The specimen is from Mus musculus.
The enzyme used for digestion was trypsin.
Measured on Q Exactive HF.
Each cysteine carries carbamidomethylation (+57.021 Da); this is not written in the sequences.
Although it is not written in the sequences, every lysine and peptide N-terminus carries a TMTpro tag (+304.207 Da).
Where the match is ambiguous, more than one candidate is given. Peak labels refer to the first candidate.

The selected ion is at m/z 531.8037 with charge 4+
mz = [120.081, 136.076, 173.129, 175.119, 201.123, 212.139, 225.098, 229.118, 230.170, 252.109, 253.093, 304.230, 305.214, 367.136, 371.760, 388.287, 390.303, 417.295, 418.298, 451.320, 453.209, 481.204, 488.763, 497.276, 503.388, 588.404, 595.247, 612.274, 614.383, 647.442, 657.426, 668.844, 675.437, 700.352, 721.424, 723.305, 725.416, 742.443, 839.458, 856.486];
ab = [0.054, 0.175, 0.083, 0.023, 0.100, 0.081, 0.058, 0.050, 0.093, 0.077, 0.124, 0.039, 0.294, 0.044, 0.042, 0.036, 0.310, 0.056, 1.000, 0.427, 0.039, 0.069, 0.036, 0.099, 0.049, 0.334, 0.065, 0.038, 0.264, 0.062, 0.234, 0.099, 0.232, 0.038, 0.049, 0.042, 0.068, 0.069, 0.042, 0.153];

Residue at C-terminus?
Lysine (K)

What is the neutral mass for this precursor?
Taking the proton mass 1.00728 off the m/z and then multiplying by 4 gives 2123.186 Da.

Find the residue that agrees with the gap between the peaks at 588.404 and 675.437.
The gap amounts to 87.033; the matching residue is serine (S) at residue mass 87.032.

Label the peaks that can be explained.
451.32 (y1+ +K), 614.38 (y2+ +Y), 742.44 (y3+ +Q), 856.49 (y4+ +N), 497.28 (y5++ +H), 668.84 (y8++ +DID), 418.30 (b1+ +L), 588.40 (b3+ +LG), 675.44 (b4+ +S), 725.42 (y3-NH3+), 839.46 (y4-NH3+), 488.76 (y5-NH3++), 657.43 (b4-H2O+), 390.30 (a1+), 503.39 (a2+), 647.44 (a4+), 173.13 (internal SL-CO), 201.12 (internal SL), 225.10 (internal DH-CO), 229.12 (internal LD), 252.11 (internal HN), 253.09 (internal DH), 367.14 (internal DHN), 481.20 (internal DIDH), 136.08 (imm Y), 305.21 (tag ion)

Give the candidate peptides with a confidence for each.
LLGSLDIDHNQYK (confidence 0.99)